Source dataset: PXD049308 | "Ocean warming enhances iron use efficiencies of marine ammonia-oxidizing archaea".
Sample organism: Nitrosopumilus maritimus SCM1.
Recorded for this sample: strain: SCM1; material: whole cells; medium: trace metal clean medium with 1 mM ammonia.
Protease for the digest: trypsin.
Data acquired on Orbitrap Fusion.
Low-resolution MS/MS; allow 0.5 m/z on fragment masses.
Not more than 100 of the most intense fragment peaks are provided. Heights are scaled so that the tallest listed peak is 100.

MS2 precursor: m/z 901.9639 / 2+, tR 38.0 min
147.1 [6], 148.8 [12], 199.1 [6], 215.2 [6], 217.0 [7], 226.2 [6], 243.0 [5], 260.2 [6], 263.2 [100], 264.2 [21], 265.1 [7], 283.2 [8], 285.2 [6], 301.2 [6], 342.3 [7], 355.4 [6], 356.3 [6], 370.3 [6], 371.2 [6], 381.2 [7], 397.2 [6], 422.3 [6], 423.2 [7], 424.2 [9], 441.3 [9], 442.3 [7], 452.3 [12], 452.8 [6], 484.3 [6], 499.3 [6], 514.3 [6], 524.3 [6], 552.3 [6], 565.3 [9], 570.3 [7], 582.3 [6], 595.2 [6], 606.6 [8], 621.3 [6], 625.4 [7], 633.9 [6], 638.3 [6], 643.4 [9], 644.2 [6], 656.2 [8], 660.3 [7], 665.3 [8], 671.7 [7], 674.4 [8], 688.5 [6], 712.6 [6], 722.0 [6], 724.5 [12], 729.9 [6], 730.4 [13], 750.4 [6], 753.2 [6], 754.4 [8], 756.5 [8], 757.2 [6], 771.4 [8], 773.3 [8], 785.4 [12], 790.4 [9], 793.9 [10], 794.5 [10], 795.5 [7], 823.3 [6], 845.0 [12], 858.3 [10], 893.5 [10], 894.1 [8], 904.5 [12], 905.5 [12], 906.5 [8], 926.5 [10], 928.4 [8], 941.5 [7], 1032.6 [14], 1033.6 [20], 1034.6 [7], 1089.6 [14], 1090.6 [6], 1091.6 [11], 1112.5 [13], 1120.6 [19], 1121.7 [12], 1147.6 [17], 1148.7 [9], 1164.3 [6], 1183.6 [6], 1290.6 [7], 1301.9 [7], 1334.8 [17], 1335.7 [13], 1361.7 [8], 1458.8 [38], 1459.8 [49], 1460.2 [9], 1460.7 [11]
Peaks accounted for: y(1) +K at 147.1; y(2) +L at 260.2; y(6) at 674.4; y(9) +GWD at 1032.6; y(10) +D at 1147.6; y(12) +TI at 1361.7; y(13) +P at 1458.8; y(14) 2+ +K at 793.9; b(2) +DT at 217.0; b(7) at 771.4; b(2)-H2O at 199.1; b(4)-H2O at 424.2; b(6)-H2O at 638.3; b(7)-H2O at 753.2; b(7)-NH3 at 754.4; b(10)-NH3 at 1112.5; b(11)-NH3 at 1183.6; b(10) 2+ or y(10)-H2O 2+ at 565.3; y(10) iso1 at 1148.7
Peptide candidates:
1) DTKPTIDGWDALETLK | high, 99%
Elemental formula: C80H127N19O28 | Monoisotopic mass: 1801.9098 Da | Precursor error: +1.9 ppm | From protein: Oxidoreductase domain protein (Nmar_0136, A9A1R5) | Order not shown by the fragments: D1-T2, T5-I6, G8-D10, A11-T14